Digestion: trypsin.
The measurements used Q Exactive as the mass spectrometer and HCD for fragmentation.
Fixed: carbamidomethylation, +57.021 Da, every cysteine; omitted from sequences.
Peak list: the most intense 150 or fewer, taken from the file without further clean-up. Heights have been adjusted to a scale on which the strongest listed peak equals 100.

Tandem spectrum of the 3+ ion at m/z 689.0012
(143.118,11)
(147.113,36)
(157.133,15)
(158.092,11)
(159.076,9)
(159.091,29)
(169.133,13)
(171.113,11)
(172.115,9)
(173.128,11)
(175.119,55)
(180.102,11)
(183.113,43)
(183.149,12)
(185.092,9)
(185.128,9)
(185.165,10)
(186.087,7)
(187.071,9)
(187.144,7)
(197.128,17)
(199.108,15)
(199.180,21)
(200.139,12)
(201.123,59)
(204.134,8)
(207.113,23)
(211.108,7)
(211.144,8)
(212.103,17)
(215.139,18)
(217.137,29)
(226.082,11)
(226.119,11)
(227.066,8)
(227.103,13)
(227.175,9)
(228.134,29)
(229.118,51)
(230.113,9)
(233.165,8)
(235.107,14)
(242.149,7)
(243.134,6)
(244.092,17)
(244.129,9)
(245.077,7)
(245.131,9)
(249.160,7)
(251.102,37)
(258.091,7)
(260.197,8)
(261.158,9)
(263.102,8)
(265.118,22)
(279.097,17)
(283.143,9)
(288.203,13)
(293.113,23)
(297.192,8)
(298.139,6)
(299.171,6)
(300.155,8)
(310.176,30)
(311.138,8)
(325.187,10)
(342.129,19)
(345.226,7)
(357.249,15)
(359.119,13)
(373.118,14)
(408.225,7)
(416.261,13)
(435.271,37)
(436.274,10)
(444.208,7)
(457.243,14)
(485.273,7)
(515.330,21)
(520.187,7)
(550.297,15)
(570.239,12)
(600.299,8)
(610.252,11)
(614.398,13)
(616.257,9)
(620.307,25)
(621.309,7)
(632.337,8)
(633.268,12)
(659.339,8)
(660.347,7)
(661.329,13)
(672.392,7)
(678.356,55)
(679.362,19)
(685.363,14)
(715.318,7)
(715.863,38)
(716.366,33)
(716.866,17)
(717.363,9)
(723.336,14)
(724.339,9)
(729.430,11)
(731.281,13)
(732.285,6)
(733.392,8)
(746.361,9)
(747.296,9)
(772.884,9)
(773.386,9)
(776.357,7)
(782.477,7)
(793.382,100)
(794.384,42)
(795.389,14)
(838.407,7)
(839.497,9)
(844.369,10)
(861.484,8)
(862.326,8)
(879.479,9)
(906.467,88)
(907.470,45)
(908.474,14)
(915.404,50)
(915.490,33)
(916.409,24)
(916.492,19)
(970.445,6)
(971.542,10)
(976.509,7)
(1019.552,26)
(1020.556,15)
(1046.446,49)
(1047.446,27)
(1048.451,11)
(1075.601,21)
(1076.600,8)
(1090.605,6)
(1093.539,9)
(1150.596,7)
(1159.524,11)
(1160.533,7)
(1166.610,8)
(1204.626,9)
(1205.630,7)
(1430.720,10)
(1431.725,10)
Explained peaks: 175.119 is y1 +R, 288.203 is y2 +L, 435.271 is y3 +F, 550.297 is y4 +D, 678.356 is y5 +Q, 793.382 is y6 +D, 906.467 is y7 +I, 1019.552 is y8 +I, 1150.596 is y9 +M, 185.128 is b2 +LA, 300.155 is b3 +D, 485.273 is b5 +KG, 600.299 is b6 +D, 715.318 is b7 +D, 844.369 is b8 +E, 915.404 is b9 +A, 1046.446 is b10 +M, 1159.524 is b11 +I, 158.092 is y1-NH3, 661.329 is y5-NH3, 776.357 is y6-NH3, 157.133 is a2, 359.119 is int DQD, 436.274 is y3 iso1, 679.362 is y5 iso1, 794.384 is y6 iso1, 795.389 is y6 iso2, 907.470 is y7 iso1, 908.474 is y7 iso2, 916.409 is b9 iso1, 1020.556 is y8 iso1, 1047.446 is b10 iso1, 1048.451 is b10 iso2, 1160.533 is b11 iso1
Peptide call: LADKGDDEAMIIDQDFLR, 0.99
Mods: none | Precursor error: -0.8 ppm | Precursor neutral mass: 2063.982 Da | Stretches of unproven order: L1-A2, K4-G5